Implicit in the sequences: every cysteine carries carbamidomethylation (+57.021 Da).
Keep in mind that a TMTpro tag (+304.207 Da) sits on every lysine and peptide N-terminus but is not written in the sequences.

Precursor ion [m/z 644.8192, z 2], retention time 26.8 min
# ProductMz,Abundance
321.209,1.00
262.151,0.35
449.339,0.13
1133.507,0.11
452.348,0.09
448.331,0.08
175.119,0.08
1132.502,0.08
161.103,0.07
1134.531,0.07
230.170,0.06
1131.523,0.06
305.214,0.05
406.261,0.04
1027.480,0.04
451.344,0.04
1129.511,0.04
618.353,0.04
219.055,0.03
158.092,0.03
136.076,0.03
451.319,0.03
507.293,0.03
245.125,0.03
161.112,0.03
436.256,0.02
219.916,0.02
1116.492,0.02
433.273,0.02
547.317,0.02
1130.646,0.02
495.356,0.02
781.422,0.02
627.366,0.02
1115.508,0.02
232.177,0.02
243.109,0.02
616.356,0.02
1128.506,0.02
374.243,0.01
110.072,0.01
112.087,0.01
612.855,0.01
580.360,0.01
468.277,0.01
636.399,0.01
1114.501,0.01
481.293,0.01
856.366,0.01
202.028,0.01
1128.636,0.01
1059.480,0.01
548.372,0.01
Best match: QNAYMDSR
Confidence: firm
Modifications: only the fixed ones
Chemical formula: C47[13C]7H86N14[15N]2O18S
Theoretical neutral mass: 1287.6202 Da
Backbone bonds with an ion: 6 of 7
Peak labels: imm. R-NH3 (112.087); imm. Y (136.076); y1-NH3 (158.092); y1 (175.119); y2-NH3 (245.125); y2 (262.151); intact tag (305.214); b1 (433.273); b2 (547.317); b3 (618.353); b4 (781.422); y7 (856.366); b6 (1027.480)

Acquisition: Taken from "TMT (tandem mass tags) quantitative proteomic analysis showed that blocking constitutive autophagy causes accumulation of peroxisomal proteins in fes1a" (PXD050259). The sample analysed here came from Arabidopsis thaliana. Sample conditions: material: seedlings; medium: MS solid medium. Digestion was done with trypsin. These are HCD spectra acquired on Q Exactive HF.